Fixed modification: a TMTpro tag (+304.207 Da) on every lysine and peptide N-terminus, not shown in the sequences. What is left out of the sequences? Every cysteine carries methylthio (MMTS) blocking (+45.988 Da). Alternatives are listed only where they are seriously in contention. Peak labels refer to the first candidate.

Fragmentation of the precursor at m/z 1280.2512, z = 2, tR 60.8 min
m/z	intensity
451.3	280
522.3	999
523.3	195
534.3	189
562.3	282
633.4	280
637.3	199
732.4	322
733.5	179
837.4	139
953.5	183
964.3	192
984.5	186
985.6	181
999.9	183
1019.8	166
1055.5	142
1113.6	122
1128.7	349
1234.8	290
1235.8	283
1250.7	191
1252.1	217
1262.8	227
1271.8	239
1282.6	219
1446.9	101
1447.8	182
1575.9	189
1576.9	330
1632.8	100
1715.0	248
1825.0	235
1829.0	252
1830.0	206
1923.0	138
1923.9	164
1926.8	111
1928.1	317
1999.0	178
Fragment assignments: 451.3 -> y1 +K, 522.3 -> y2 +A, 637.3 -> y3 +D, 837.4 -> y5 +TV, 984.5 -> y6 +F, 1113.6 -> y7 +E, 964.3 -> y12 2+, 562.3 -> b3 +TGV, 633.4 -> b4 +A, 732.4 -> b5 +V, 1446.9 -> b9, 1575.9 -> b10 +E, 1923.0 -> b13 +FTV, 1019.8 -> b14 2+ +D, 534.3 -> a3, 523.3 -> y2 isotope, 733.5 -> b5 isotope, 1923.9 -> b13 isotope
Proposed peptide: TGVAVNKPAEFTVDAK (confident, 99%)
Monoisotopic mass: 2558.4890 Da
Mass error: -0.4 ppm
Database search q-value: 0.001
Species: Homo sapiens
Residues whose order the peaks leave open: T1-V3, N6-A9, T12-V13

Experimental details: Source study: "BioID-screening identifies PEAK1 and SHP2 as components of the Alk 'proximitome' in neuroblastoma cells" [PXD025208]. organism=Homo sapiens. Sample conditions: strain: neuroblastoma cell line expressing inducible ALK-BirA*; material: cells; extract: streptavidin pull-down of biotinylated proteins. Proteins were cut into peptides with trypsin. The fragmentation method was CID, and the measurements were made on Orbitrap Fusion Lumos. Fragment tolerance: 0.5 m/z.